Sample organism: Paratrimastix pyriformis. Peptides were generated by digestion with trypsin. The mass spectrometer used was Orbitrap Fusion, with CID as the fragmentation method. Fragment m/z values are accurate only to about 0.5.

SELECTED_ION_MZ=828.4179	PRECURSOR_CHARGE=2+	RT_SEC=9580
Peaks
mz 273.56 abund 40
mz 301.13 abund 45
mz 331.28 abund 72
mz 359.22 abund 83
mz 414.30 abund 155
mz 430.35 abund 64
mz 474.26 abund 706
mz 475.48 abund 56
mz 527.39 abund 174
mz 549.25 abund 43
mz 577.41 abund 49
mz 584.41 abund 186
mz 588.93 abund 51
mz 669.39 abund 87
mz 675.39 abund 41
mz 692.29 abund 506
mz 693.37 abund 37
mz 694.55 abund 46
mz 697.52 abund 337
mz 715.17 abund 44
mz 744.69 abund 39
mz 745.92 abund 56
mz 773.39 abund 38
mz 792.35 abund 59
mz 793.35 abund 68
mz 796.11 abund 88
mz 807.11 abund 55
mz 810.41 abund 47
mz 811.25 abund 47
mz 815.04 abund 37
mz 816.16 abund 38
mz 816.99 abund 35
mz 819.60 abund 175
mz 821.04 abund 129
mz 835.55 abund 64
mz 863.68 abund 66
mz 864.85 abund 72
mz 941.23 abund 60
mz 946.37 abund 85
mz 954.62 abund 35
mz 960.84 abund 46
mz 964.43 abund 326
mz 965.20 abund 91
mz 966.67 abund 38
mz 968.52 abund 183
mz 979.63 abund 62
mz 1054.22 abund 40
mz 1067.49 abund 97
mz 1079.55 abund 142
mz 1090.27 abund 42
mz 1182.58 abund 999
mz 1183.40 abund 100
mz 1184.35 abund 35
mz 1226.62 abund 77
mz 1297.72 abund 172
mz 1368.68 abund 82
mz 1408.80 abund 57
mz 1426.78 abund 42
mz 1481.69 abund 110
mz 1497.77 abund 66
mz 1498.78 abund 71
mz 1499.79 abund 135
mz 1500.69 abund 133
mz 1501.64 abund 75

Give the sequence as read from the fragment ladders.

The precursor's neutral mass is 1654.821 Da, given m/z 828.4179 and charge 2+.

For the y series, read from the C-terminus and start from water plus a proton (19.018):
y(n) 474.26: +455.24 = residues not identified by this step
y(n) 835.55: +361.29 = residues not identified by this step
y(n) 964.43: +128.88 = E
y(n) 1079.55: +115.12 = D
y(n) 1226.62: +147.07 = F
y(n) 1297.72: +71.10 = A
From: last y ion; to: whole peptide (MH+); difference: 358.11 = E with the terminal +229.16

Reading from the N-terminal end, the b series starts at a proton (1.007):
b1 359.22: +358.21 = E with the terminal +229.16
b2 430.35: +71.13 = A
b3 577.41: +147.06 = F
b4 692.29: +114.88 = D
b6 968.52: +276.23 = a gap that could be E + F, or E + M(+15.99), or L/I + Y
b7 1067.49: +98.97 = V
b8 1182.58: +115.09 = D
b9 1368.68: +186.10 = W
b10 1481.69: +113.01 = L/I
How far from the last b ion to MH+ minus water? 156.13 = R

From b 968.52, y 835.55 and the neutral mass: 147.23 = F

The match is [TMT6plex]-EAFDEFVDWLR (calculated mass 1654.819 Da). Note that the steps do not separate L from I.

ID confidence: high, 99%
Peak assignments:
mz,ion
331.28,a1
359.22,b1
430.35,b2
474.26,y3
549.25,a3
577.41,b3
692.29,b4
693.37,b4 13C
793.35,a5
819.60,p-H2O++
835.55,y6
964.43,y7
968.52,b6
1067.49,b7
1079.55,y8
1182.58,b8
1183.40,b8 13C
1226.62,y9
1297.72,y10
1368.68,b9
1481.69,b10